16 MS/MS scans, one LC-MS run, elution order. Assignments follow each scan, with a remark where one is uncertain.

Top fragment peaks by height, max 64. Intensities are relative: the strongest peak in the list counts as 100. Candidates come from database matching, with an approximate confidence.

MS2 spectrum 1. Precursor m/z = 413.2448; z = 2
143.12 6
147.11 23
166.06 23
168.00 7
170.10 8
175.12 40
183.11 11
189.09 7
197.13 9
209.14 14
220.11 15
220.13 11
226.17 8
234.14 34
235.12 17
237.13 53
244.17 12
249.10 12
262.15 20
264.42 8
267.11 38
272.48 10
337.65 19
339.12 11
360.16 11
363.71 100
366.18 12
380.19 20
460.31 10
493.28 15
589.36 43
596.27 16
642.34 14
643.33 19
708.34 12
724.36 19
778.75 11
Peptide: VHEILSK
Estimated confidence: almost certain, 98%
Peaks accounted for: y1 = 147.11; y2 = 234.14; y4 = 460.31; y5 = 589.36; y6²⁺ = 363.71; b2 = 237.13; b3 = 366.18; a2 = 209.14; int(HE-H2O) = 249.10; int(HE) = 267.11; int(HEI) = 380.19; int(HEIL) = 493.28

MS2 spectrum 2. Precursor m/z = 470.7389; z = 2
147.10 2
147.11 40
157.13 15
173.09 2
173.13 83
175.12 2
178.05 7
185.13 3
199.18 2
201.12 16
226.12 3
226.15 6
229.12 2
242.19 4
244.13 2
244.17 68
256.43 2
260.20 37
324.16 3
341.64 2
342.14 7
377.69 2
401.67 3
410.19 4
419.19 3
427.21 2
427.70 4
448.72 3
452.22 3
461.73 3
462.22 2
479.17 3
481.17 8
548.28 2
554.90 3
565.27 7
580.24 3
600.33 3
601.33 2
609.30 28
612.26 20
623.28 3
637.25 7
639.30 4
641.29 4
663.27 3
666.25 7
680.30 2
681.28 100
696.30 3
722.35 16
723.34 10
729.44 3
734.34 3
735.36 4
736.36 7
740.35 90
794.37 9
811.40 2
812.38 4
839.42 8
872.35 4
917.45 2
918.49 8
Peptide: TVTQNDLK, carrying a sodium ion in place of a proton (+21.982 Da) at an undetermined site
Estimated confidence: highly likely, 90%
Peaks accounted for: y1 = 147.11; y2 = 260.20; y5 = 639.30; y6 = 740.35; y7 = 839.42; b2 = 201.12; b6 = 681.28; b7 = 794.37; y2-H2O = 242.19; y6-H2O = 722.35; b6-H2O = 663.27; a2 = 173.13; parent-H2O²⁺ = 461.73; int(TQND(+21.98)) = 481.17

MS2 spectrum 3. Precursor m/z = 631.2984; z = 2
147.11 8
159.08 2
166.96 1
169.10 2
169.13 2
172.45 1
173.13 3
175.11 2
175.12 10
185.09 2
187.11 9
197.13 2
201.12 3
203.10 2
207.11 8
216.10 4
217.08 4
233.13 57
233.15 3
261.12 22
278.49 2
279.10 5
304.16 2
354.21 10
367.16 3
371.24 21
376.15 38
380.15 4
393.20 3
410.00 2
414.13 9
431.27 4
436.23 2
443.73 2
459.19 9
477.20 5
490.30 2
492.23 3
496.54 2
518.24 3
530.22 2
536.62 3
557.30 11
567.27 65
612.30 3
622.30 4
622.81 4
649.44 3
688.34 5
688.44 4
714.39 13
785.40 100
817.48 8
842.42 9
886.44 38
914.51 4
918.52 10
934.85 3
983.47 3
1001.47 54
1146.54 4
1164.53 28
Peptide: PYDTPMGEPVR
Estimated confidence: almost certain, 99%
Peaks accounted for: y1 = 175.12; y3 = 371.24; y5 = 557.30; y6 = 688.34; y7 = 785.40; y7²⁺ = 393.20; y8 = 886.44; y8²⁺ = 443.73; y9 = 1001.47; y10 = 1164.53; b2 = 261.12; b3 = 376.15; b4 = 477.20; y3-NH3 = 354.21; y9-H2O = 983.47; y9-H2O²⁺ = 492.23; b4-H2O = 459.19; a2 = 233.13; parent-H2O²⁺ = 622.30; int(PV-CO) = 169.13; int(PV) = 197.13; int(DT) = 217.08; int(YD) = 279.10; int(YDT) = 380.15

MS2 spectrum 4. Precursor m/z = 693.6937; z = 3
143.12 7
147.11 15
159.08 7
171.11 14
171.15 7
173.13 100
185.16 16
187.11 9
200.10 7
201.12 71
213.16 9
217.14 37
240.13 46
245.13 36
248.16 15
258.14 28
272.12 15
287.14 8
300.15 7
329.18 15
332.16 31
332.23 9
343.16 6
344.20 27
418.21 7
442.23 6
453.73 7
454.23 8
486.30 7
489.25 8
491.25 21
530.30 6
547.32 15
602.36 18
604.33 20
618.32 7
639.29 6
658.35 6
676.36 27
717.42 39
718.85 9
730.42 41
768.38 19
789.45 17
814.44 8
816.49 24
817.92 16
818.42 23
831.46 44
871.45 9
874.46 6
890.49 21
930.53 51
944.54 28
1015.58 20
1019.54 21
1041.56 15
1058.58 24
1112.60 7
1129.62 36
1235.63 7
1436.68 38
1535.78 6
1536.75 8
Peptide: TVMIVVSDSQETIENTK(+57.02)K
Estimated confidence: highly likely, 85%
Peaks accounted for: y1 = 147.11; y2 = 332.23; y4 = 547.32; y5 = 676.36; y6 = 789.45; y7 = 890.49; y8 = 1019.54; y12 = 1436.68; y12²⁺ = 718.85; y13 = 1535.78; y13²⁺ = 768.38; y14²⁺ = 817.92; y15²⁺ = 874.46; b2 = 201.12; b3 = 332.16; b7 = 730.42; y4-NH3 = 530.30; y5-H2O = 658.35; a2 = 173.13; int(VMI) = 344.20; y14²⁺+i = 818.42

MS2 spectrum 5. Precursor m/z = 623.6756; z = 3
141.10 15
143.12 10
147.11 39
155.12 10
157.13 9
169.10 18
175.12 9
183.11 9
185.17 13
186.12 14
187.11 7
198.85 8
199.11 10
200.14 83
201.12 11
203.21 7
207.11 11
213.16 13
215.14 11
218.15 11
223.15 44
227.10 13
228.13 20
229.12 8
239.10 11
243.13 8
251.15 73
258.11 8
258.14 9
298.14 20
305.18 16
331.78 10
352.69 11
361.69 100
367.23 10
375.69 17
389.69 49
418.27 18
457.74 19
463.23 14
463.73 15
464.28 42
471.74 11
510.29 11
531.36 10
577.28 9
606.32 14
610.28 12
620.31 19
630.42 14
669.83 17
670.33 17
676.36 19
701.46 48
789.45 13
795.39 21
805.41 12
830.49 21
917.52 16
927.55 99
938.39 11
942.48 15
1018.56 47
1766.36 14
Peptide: HLETEK(+57.02)FPEAVLLSAK
Estimated confidence: more likely than not, 75%
Peaks accounted for: y1 = 147.11; y2 = 218.15; y3 = 305.18; y4 = 418.27; y5 = 531.36; y6 = 630.42; y7 = 701.46; y8 = 830.49; y9 = 927.55; y9²⁺ = 464.28; b2 = 251.15; b5 = 610.28; b6 = 795.39; b7 = 942.48; b7²⁺ = 471.74; b10²⁺ = 620.31; b11²⁺ = 669.83; y2-H2O = 200.14; y2-NH3 = 201.12; b4-H2O = 463.23; b6-NH3²⁺ = 389.69; a2 = 223.15; int(VL-CO) = 185.17; int(PE-CO) = 199.11; int(VL) = 213.16; int(LE-CO) = 215.14; int(PE) = 227.10; int(LE) = 243.13; int(PEA) = 298.14; int(PEAVL) = 510.29; b11²⁺+i = 670.33

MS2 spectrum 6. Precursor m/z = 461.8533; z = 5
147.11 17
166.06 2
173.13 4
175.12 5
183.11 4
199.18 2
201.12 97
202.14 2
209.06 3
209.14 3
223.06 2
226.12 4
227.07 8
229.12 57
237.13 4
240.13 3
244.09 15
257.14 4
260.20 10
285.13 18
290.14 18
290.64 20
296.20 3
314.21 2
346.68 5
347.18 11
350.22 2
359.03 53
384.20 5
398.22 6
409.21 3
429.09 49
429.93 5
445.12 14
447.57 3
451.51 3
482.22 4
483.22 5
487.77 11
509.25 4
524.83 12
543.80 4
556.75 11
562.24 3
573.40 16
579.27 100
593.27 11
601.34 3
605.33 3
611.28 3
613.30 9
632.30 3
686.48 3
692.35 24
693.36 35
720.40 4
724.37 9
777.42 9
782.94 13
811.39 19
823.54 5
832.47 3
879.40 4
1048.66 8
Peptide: DQIFHVGSDEKPQHLLSLLK isolated at M+1
Estimated confidence: highly likely, 90%
Peaks accounted for: y1 = 147.11; y2 = 260.20; y5 = 573.40; y6 = 686.48; y7 = 823.54; y9 = 1048.66; y9²⁺ = 524.83; y9³⁺ = 350.22; y14²⁺ = 782.94; y15²⁺ = 832.47; b2 = 244.09; b2-NH3 = 227.07

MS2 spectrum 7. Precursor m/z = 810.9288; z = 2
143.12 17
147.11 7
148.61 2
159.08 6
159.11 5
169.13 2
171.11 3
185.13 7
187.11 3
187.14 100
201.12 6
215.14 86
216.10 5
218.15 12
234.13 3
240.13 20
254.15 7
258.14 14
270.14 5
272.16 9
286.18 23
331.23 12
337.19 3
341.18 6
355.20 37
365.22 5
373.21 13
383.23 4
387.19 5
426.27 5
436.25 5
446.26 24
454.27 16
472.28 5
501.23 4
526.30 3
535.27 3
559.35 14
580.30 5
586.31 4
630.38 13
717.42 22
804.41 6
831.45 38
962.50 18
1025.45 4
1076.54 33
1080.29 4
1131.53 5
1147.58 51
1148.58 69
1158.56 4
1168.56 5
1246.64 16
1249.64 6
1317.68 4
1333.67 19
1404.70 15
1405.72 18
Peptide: TLASVANMNSALDIAK isolated at M+2
Estimated confidence: almost certain, 99%
Peaks accounted for: y1 = 147.11; y2 = 218.15; y3 = 331.23; y4 = 446.26; y5 = 559.35; y6 = 630.38; y7 = 717.42; y8 = 831.45; y9 = 962.50; y10 = 1076.54; y11 = 1147.58; y12 = 1246.64; y13 = 1333.67; y14 = 1404.70; b2 = 215.14; b3 = 286.18; b4 = 373.21; b5 = 472.28; y2-NH3 = 201.12; b4-H2O = 355.20; b5-H2O = 454.27; a2 = 187.14; int(VA-CO) = 143.12; int(AS) = 159.08; int(SV-CO) = 159.11; int(VA) = 171.11; int(LA) = 185.13; int(SV) = 187.11; int(ASV-H2O) = 240.13; int(LAS-H2O) = 254.15; int(ASV) = 258.14; int(LAS) = 272.16; int(SALD) = 387.19; y11+i = 1148.58

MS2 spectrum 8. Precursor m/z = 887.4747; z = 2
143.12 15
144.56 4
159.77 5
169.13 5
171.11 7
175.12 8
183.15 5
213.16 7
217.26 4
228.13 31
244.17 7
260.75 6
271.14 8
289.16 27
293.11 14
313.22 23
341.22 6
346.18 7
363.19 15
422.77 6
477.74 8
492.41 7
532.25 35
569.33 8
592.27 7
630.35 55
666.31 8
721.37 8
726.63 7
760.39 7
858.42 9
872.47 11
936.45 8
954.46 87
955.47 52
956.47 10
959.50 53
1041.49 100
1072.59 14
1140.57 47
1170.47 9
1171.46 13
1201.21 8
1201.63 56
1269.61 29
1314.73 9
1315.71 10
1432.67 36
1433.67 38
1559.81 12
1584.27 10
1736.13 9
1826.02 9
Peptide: VNGSTIEISLEGPISEK isolated at M+1
Estimated confidence: highly likely, 90%
Peaks accounted for: y3 = 363.19; y6 = 630.35; y8 = 872.47; y9 = 959.50; y10 = 1072.59; y11 = 1201.63; y12 = 1314.73; y15 = 1559.81; b3 = 271.14

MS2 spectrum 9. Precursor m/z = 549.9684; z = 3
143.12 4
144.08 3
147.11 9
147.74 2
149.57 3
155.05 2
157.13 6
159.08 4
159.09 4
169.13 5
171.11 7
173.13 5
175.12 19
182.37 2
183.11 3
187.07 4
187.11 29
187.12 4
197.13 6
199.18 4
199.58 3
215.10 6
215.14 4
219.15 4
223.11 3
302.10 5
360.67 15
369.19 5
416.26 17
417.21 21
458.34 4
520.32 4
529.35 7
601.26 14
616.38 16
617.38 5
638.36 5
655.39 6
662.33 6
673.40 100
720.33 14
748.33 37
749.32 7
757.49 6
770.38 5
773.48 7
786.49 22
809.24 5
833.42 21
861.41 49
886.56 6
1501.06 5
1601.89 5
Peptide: AEERDFLLGSLQLR isolated at M+1
Estimated confidence: almost certain, 99%
Peaks accounted for: y1 = 175.12; y3 = 416.26; y4 = 529.35; y5 = 616.38; y6 = 673.40; y7 = 786.49; b5 = 601.26; b6 = 748.33; b7 = 861.41; y6-H2O = 655.39; a6 = 720.33; a7 = 833.42; int(LG-CO) = 143.12; int(LG) = 171.11

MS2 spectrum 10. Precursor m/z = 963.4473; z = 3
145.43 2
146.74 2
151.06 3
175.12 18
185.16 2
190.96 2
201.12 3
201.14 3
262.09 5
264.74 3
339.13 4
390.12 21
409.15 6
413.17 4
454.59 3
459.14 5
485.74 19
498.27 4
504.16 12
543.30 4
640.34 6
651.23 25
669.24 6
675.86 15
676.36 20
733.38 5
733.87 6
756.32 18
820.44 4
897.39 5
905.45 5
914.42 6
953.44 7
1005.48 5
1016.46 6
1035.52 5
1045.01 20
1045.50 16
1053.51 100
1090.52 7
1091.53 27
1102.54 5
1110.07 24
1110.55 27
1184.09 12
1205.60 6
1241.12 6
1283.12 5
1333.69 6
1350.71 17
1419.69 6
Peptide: EMM(+15.99)NFLPSN(+0.98)NLDDAPVLPTNDRPDR
Estimated confidence: less likely, 25%
Other possibilities: EM(+15.99)MNFLPSN(+0.98)NLDDAPVLPTNDRPDR, less likely, 25%; EM(+15.99)MNFLPSNN(+0.98)LDDAPVLPTNDRPDR, less likely, 25%
These differ only in where the modification sits.
Peaks accounted for, assuming the first: y1 = 175.12; y4 = 543.30; y8²⁺ = 485.74; y11²⁺ = 640.34; y12 = 1350.71; y12²⁺ = 675.86; y13²⁺ = 733.38; y18²⁺ = 1005.48; y20²⁺ = 1110.55; y21²⁺ = 1184.09; y22²⁺ = 1241.12; b5 = 669.24; y8-NH3 = 953.44; y12-NH3 = 1333.69; y19-H2O²⁺ = 1045.01; y19-NH3²⁺ = 1045.50; b3-H2O = 390.12; b4-H2O = 504.16; b5-H2O = 651.23; int(M(+15.99)N) = 262.09; int(M(+15.99)NF) = 409.15; y12²⁺+i = 676.36

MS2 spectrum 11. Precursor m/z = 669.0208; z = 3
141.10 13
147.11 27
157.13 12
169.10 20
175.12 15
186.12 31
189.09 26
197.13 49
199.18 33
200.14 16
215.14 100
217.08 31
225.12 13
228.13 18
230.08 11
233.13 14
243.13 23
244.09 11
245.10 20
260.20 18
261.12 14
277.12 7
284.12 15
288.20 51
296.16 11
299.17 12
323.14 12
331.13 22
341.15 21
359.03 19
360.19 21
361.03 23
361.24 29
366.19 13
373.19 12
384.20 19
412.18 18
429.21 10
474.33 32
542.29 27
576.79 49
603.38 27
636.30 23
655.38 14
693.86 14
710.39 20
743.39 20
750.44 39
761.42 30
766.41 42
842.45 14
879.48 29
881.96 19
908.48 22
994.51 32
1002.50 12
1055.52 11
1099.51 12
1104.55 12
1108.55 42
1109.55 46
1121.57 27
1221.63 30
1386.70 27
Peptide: ELAGDK(+57.02)IINDEFELTLK
Estimated confidence: more likely than not, 70%
Peaks accounted for: y1 = 147.11; y2 = 260.20; y3 = 361.24; y4 = 474.33; y5 = 603.38; y6 = 750.44; y7 = 879.48; y8 = 994.51; y9 = 1108.55; y10 = 1221.63; y15²⁺ = 881.96; b2 = 243.13; b2-H2O = 225.12; b3-H2O = 296.16; b7-H2O = 766.41; b7-NH3²⁺ = 384.20; b10-NH3 = 1109.55; a2 = 215.14; int(AGD) = 244.09; int(AGDK(+57.02)) = 429.21

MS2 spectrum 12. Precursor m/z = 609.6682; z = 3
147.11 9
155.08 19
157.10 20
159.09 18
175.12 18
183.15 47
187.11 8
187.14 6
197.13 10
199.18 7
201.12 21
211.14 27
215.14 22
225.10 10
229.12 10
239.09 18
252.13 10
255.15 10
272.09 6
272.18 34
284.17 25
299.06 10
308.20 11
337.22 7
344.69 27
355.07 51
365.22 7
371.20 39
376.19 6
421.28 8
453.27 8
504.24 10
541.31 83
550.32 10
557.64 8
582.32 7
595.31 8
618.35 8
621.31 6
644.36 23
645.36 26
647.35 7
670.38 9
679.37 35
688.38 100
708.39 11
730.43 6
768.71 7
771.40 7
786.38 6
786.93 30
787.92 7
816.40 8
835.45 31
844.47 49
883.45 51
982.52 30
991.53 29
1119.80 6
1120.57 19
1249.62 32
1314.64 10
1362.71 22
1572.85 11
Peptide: VGPPIIEEFGVFGISHK isolated at M+1
Estimated confidence: almost certain, 99%
Peaks accounted for: y1 = 147.11; y2 = 284.17; y3 = 371.20; y5 = 541.31; y6 = 688.38; y6²⁺ = 344.69; y8 = 844.47; y9 = 991.53; y10 = 1120.57; y11 = 1249.62; y12 = 1362.71; y14 = 1572.85; y14²⁺ = 786.93; b2 = 157.10; b8 = 835.45; b9 = 982.52; int(GP) = 155.08; int(PI-CO) = 183.15; int(IS) = 201.12; int(PI) = 211.14; int(SH) = 225.10; int(GPP) = 252.13; int(PPI) = 308.20; int(GPPI) = 365.22; int(PPII) = 421.28; int(PIIE) = 453.27; int(PPIIE) = 550.32; int(PPIIEE) = 679.37

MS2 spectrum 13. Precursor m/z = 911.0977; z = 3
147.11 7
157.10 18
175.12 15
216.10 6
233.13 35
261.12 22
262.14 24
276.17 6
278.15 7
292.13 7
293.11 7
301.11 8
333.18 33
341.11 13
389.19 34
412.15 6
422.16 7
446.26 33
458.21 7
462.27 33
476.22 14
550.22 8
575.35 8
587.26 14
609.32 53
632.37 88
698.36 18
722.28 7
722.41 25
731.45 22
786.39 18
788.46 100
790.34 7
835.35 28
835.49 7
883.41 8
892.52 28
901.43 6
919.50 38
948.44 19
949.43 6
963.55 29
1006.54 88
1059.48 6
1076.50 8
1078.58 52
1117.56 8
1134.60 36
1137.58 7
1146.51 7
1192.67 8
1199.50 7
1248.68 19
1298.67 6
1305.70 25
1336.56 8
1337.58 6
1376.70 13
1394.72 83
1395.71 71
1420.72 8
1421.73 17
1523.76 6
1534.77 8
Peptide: YEEQGDLIQMEPYQSMGVGISVTR isolated at M+1
Estimated confidence: almost certain, 99%
Peaks accounted for: y1 = 175.12; y2 = 276.17; y4 = 462.27; y5 = 575.35; y6 = 632.37; y7 = 731.45; y8 = 788.46; y9 = 919.50; y10 = 1006.54; y11 = 1134.60; y13 = 1394.72; y14 = 1523.76; b2 = 293.11; b3 = 422.16; b4 = 550.22; b7 = 835.35; b8 = 948.44; b9 = 1076.50; b11 = 1336.56; y11-NH3 = 1117.56; y13-H2O = 1376.70; y16-NH3²⁺ = 883.41; b9-NH3 = 1059.48; int(GV) = 157.10; int(QS) = 216.10; int(PY-CO) = 233.13; int(PY) = 261.12; int(YQ) = 292.13; int(QGD) = 301.11; int(PYQS) = 476.22

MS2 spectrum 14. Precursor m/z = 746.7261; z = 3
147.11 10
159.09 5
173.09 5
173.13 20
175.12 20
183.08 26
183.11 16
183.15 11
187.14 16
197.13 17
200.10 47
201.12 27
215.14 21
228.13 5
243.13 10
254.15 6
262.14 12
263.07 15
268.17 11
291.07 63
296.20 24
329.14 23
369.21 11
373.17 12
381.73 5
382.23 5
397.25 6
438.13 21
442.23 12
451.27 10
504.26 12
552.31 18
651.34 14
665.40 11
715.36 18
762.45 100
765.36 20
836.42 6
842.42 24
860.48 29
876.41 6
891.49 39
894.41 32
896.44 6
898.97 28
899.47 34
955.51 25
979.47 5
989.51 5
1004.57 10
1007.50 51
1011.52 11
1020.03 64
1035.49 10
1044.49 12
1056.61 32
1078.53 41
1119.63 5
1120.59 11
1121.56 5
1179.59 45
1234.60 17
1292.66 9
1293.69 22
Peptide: no reliable match

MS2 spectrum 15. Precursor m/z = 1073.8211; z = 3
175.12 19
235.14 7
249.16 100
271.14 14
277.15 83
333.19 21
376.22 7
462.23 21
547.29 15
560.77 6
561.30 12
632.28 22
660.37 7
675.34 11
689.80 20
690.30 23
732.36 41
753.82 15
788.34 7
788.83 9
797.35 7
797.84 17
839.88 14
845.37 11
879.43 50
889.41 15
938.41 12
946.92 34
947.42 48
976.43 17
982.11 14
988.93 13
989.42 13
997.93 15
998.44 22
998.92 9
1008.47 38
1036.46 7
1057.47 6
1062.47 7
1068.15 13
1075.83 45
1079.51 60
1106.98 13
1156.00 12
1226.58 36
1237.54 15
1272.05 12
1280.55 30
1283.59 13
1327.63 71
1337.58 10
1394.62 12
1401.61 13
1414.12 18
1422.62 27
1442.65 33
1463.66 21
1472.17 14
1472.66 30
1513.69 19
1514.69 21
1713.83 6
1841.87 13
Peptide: IYVGNLSYSLDDQSLADTFAEFGNVESAR and a potassium ion in place of a proton (+37.956 Da), position not fixed by the fragments
Estimated confidence: highly likely, 90%
Peaks accounted for: y1 = 175.12; y3 = 333.19; y4 = 462.23; y5 = 561.30; y6 = 675.34; y7 = 732.36; y8 = 879.43; y9 = 1008.47; y10 = 1079.51; y11 = 1226.58; y12 = 1327.63; y13 = 1442.65; y14 = 1513.69; y17 = 1841.87; y18²⁺ = 997.93; y23²⁺ = 1280.55; y26²⁺ = 1422.62; b2 = 277.15; b3 = 376.22; b5 = 547.29; b6 = 660.37; y18-H2O²⁺ = 988.93; y18-NH3²⁺ = 989.42; y26-NH3²⁺ = 1414.12; a2 = 249.16; parent-NH3³⁺ = 1068.15; int(VGN) = 271.14; y18²⁺+i = 998.44; y14+i = 1514.69

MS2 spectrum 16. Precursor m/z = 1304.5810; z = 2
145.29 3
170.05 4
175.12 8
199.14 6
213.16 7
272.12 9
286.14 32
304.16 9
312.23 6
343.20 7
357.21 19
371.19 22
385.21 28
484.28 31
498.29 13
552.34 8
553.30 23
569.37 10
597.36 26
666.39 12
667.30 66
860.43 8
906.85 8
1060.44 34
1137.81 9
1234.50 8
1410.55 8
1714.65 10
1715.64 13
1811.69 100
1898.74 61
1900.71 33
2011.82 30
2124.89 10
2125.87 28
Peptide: none found

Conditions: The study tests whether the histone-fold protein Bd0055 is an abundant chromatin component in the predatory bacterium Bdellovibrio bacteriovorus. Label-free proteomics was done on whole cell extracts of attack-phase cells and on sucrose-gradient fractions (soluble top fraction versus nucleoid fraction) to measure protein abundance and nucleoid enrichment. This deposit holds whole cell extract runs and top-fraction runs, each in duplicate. Whole cell extracts or sucrose-gradient fractions digested with LysC/trypsin (iST PreOmics kit); nano-LC C18 with DMSO/formic acid gradients; data-dependent positive mode on Q Exactive (HCD) or LTQ Orbitrap Velos (CID); MaxQuant label-free quantification. The sample: organism: Bdellovibrio bacteriovorus; material: cells; extract: whole cell extract; method: Q Exactive, HCD, 120 min gradient. Digest: trypsin. Fragmentation used: HCD.